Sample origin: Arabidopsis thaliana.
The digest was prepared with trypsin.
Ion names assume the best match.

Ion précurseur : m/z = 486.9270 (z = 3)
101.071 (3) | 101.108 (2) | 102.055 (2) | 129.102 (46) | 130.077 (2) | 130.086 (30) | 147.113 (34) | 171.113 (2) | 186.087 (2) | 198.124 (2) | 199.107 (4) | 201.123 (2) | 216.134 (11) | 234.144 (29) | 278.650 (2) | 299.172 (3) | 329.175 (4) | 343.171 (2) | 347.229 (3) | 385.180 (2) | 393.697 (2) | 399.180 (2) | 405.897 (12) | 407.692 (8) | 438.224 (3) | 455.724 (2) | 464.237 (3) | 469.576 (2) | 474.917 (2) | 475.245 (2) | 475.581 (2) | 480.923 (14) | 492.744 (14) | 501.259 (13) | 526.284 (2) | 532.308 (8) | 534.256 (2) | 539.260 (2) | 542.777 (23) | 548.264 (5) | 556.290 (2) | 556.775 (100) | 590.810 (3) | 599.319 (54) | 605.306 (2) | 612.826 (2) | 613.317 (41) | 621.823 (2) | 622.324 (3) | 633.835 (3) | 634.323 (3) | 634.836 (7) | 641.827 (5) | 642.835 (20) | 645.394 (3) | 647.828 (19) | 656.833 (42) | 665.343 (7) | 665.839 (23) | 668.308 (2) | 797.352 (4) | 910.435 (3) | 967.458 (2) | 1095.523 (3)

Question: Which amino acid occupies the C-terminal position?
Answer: Lysine (K).

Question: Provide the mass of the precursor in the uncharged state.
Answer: First m/z − 1.00728, then × 3: 1457.759 Da.

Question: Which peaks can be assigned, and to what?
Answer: 147.113 [y1] | 234.144 [y2] | 347.229 [y3] | 532.308 [y5] | 645.394 [y6] | 405.897 [y10+++] | 556.290 [b5] | 278.650 [b5++] | 343.171 [b6++] | 407.692 [b7++] | 464.237 [b8++] | 492.744 [b9++] | 556.775 [b10++] | 613.317 [b11++] | 656.833 [b12++] | 129.102 [y1-H2O] | 130.086 [y1-NH3] | 216.134 [y2-H2O] | 539.260 [b5-NH3] | 668.308 [b6-NH3] | 797.352 [b7-NH3] | 399.180 [b7-NH3++] | 910.435 [b8-NH3] | 455.724 [b8-NH3++] | 967.458 [b9-NH3] | 1095.523 [b10-NH3] | 548.264 [b10-NH3++] | 647.828 [b12-H2O++] | 480.923 [precursor-H2O+++] | 171.113 [internal LG] | 186.087 [internal GQ] | 201.123 [internal LS] | 299.172 [internal LGQ] | 101.071 [immonium Q] | 101.108 [immonium K] | 102.055 [immonium E]

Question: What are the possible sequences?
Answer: GGERREELGQLSK
Reliability: 99%
Also possible: none close